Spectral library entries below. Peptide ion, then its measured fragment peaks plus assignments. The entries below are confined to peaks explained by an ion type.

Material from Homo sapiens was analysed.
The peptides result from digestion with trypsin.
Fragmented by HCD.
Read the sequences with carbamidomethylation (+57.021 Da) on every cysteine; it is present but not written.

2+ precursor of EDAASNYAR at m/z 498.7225
[
(136.08 199) = immonium Y
(159.08 380) = AS internal
(175.12 992) = y1
(202.08 267) = SN internal
(217.08 445) = a2
(227.07 1318) = b2-H2O
(245.08 1919) = b2
(246.16 524) = y2
(298.10 3169) = b3-H2O
(316.11 428) = b3
(332.16 311) = y6-H2O++
(367.68 246) = y7-H2O++
(369.14 446) = b4-H2O
(392.19 301) = y3-NH3
(409.22 1567) = y3
(523.26 3374) = y4
(593.27 363) = y5-NH3
(610.30 10000) = y5
(681.33 4077) = y6
(752.37 3472) = y7
(867.40 1338) = y8
]
Probability correct: 0.99

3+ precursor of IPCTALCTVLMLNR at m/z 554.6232
[
(133.04 714) = immonium C(cam)
(158.09 584) = y1-NH3
(173.13 3872) = TV-CO internal
(175.12 3645) = y1
(183.11 389) = TV-H2O internal
(185.16 512) = VL-CO internal
(201.12 1753) = TV internal
(213.16 385) = VL internal
(217.14 1649) = LM-CO internal
(245.13 639) = LM internal
(272.14 1031) = y2-NH3
(289.16 657) = y2
(402.25 3486) = y3
(430.18 1877) = PCTA internal
(472.22 547) = b4
(515.27 527) = a5
(525.25 567) = b5-H2O
(533.29 5879) = y4
(543.26 5029) = b5
(646.37 10000) = y5
(656.34 1053) = b6
(745.44 942) = y6
(899.41 917) = b8-H2O
]
Probability correct: 0.99

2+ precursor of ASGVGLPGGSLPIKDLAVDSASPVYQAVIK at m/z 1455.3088
[
(129.10 2147) = y1-H2O
(147.11 2751) = y1
(197.13 2535) = PV internal
(260.20 3826) = y2
(292.13 2441) = YQ internal
(299.13 3329) = PGGS internal
(299.17 2732) = QAV internal
(339.24 2433) = PIK internal
(344.19 2419) = a5
(359.26 4305) = y3
(360.19 2710) = PVY internal
(363.17 4285) = YQA internal
(372.19 4572) = b5
(412.22 7227) = PGGSL internal
(430.30 7255) = y4
(457.27 9128) = a6
(462.23 2875) = VYQA internal
(467.26 8016) = b6-H2O
(485.27 8877) = b6
(488.25 3549) = PVYQ internal
(558.36 5766) = y5
(559.29 6072) = PVYQA internal
(658.35 4281) = PVYQAV internal
(721.42 6858) = y6
(878.47 3788) = b11-H2O
(896.47 2343) = b11
(917.54 10000) = y8
(1004.57 4301) = y9
(1007.56 2137) = y19++
(1162.64 7734) = y11
(1213.17 7553) = y24++
(1277.67 5141) = y12
(1349.74 3066) = b15
(1376.74 4171) = y13
(1446.78 2256) = prec-NH3++
(1447.77 2567) = y14
(1462.82 2965) = b16
(1560.86 3126) = y15
(1632.93 2139) = b18
(1675.88 4171) = y16
(1747.95 4658) = b19
(1803.97 2412) = y17
(1993.05 4269) = b22
]
Probability correct: 0.99

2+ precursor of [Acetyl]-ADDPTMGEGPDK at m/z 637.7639
[
(102.06 3823) = immonium E
(114.06 9556) = b1
(129.10 8491) = y1-H2O
(130.09 3608) = y1-NH3
(147.11 1724) = y1
(171.11 3503) = PT-CO internal
(181.10 3044) = PT-H2O internal
(187.07 1158) = GE internal
(199.11 2922) = PT internal
(203.07 1432) = DD-CO internal
(229.08 6504) = b2
(231.06 3735) = DD internal
(244.09 833) = GEG internal
(262.14 1063) = y2
(344.11 1501) = b3
(359.19 3406) = y3
(416.21 9756) = y4
(466.21 4170) = y9++
(545.26 1003) = y5
(602.28 8364) = y6
(733.32 5591) = y7
(834.36 5396) = y8
(913.41 1105) = y9-H2O
(931.42 10000) = y9
]
Probability correct: 0.99